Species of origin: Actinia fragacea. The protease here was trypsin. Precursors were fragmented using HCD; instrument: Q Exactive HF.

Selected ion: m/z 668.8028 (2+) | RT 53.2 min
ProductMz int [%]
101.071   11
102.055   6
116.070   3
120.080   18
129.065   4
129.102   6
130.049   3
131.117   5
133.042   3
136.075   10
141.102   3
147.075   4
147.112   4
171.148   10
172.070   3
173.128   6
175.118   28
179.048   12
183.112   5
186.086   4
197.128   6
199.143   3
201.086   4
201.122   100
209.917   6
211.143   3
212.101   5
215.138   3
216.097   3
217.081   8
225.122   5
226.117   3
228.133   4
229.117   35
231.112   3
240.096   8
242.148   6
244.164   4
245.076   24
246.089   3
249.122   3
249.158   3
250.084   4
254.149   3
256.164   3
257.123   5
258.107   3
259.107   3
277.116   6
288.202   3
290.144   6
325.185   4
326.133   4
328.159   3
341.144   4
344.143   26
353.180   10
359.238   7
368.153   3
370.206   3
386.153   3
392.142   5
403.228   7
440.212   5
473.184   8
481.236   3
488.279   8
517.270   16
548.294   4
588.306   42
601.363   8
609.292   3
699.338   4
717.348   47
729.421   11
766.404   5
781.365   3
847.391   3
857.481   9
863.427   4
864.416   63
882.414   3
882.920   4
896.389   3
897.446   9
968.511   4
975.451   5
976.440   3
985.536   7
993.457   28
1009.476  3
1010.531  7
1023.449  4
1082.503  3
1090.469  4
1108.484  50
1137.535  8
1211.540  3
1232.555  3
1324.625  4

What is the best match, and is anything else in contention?
DLDEFEANLDR (prob. 99%)

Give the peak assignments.
imm. E = 102.055, imm. F = 120.080, y(1) = 175.118, internal AN = 186.086, internal EA = 201.086, a(2) = 201.122, internal DE-28 = 217.081, internal NL = 228.133, b(2) = 229.117, internal DE = 245.076, internal EF-28 = 249.122, internal EF-18 = 259.107, internal EF = 277.116, y(2) = 290.144, b(3)-18 = 326.133, b(3) = 344.143, internal DEF = 392.142, y(3) = 403.228, b(4) = 473.184, y(4) = 517.270, y(5) = 588.306, y(6)-18 = 699.338, y(6) = 717.348, y(7)-17 = 847.391, y(7) = 864.416, y(8)-18 = 975.451, y(8)-17 = 976.440, y(8) = 993.457, y(9)-18 = 1090.469, y(9) = 1108.484